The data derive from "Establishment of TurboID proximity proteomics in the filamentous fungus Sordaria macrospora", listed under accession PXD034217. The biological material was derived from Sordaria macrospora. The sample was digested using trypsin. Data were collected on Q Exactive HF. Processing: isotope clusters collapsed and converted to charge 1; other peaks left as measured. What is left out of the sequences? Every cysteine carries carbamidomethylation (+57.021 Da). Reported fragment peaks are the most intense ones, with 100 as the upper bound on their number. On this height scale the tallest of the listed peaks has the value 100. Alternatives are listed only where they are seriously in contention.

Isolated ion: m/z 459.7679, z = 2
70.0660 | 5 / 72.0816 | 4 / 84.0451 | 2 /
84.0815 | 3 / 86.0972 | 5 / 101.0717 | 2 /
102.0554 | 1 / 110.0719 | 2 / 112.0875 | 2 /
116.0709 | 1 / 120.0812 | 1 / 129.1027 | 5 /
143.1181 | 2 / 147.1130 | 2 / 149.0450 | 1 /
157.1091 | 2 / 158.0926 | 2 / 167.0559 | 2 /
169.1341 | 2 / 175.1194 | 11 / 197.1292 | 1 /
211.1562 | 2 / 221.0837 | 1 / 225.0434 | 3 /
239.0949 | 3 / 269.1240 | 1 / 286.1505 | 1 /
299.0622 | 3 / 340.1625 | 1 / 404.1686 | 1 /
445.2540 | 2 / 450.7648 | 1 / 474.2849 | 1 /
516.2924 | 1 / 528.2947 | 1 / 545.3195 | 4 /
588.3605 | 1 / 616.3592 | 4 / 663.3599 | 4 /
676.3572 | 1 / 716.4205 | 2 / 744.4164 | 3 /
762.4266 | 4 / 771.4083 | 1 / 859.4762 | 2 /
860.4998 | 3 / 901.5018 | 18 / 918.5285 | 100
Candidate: RVFAAAQR
Certainty: 0.99
Alternatives: -
Modifications: none
Monoisotopic mass: 917.5195 Da
Error: +1.9 ppm
Neutral mass: 917.521 Da
Order taken from the database: none
Interpreted peaks: immonium V = 72.0816; immonium Q-NH3 = 84.0451; immonium Q = 101.0717; immonium R-NH3 = 112.0875; immonium F = 120.0812; y1-H2O = 157.1091; y1-NH3 = 158.0926; y1 = 175.1194; y2-NH3 = 286.1505; y4 = 445.2540; precursor-H2O²⁺ = 450.7648; b4 = 474.2849; y5 = 516.2924; b5-NH3 = 528.2947; b5 = 545.3195; a6 = 588.3605; b6 = 616.3592; y6 = 663.3599; a7 = 716.4205; b7 = 744.4164; y7 = 762.4266; precursor = 918.5285